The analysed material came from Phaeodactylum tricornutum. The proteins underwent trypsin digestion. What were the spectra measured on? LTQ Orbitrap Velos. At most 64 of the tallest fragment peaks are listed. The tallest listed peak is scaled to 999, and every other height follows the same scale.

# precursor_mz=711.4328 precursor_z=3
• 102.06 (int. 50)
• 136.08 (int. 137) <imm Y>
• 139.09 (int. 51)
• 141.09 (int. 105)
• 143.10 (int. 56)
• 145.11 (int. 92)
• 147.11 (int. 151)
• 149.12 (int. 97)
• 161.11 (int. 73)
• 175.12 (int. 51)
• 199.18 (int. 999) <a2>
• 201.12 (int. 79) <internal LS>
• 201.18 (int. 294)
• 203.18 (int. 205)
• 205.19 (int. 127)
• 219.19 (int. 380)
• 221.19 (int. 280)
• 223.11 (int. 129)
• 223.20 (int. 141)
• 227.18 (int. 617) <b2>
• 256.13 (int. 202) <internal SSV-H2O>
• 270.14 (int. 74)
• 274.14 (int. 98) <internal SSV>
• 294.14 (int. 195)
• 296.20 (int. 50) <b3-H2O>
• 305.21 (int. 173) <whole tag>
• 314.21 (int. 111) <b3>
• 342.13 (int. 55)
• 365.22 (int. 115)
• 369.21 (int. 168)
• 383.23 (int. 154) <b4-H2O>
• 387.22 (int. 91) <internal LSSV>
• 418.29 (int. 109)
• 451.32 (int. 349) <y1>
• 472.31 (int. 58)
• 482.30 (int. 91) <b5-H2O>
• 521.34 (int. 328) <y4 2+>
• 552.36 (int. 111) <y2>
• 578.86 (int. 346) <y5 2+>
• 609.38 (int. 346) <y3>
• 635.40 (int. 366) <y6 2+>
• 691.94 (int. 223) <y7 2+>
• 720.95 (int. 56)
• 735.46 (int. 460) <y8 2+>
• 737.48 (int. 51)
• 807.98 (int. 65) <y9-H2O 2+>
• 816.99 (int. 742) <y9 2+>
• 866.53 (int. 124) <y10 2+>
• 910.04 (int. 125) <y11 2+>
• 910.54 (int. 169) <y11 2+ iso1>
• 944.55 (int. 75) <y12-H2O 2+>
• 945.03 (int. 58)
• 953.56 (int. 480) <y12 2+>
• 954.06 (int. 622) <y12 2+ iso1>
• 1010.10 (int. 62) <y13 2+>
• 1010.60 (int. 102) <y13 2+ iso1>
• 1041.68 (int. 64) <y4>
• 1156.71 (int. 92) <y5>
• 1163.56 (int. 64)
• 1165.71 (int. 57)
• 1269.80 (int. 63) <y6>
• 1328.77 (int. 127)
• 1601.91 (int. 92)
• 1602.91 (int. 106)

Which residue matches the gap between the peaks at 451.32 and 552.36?
The spacing of 101.04 matches threonine (T), whose residue mass is 101.05.

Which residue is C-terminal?
Residue: lysine (K).

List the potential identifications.
ILSSVYSLIDK(itraq8)GTK(itraq8)
Confidence in the match: 99%

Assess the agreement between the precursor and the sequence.
Computed m/z 711.4311, giving +2.4 ppm error.